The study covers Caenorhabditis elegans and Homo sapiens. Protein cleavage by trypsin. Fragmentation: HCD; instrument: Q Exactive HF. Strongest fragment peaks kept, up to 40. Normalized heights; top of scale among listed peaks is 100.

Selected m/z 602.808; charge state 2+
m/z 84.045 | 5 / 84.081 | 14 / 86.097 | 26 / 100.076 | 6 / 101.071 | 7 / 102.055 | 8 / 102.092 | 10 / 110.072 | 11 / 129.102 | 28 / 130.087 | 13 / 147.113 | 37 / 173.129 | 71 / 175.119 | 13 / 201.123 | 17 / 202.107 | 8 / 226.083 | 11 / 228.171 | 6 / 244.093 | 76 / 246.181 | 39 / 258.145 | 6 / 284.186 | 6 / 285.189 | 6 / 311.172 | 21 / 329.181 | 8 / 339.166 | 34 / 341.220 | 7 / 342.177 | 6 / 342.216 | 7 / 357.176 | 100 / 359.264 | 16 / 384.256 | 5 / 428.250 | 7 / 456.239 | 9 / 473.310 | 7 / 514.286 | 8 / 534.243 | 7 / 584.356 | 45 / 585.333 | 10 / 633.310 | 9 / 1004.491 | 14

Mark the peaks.
147.113,y1 +K
534.243,y4 +EEE
633.310,y5 +V
1004.491,y9
201.123,b2 +TV
258.145,b3 +G
129.102,y1-H2O
130.087,y1-NH3
173.129,a2
84.045,immonium E-H2O
84.081,immonium K-NH3
102.055,immonium E

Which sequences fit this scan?
* TVGNTVVEEEK | 99%

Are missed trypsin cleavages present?
Zero.

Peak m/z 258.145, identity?
Ion b3 is the peak at m/z 258.145: the first 3 residues (TVG), charge 1+.

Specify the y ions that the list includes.
y1, y4, y5 and y9.

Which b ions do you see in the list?
b2 and b3.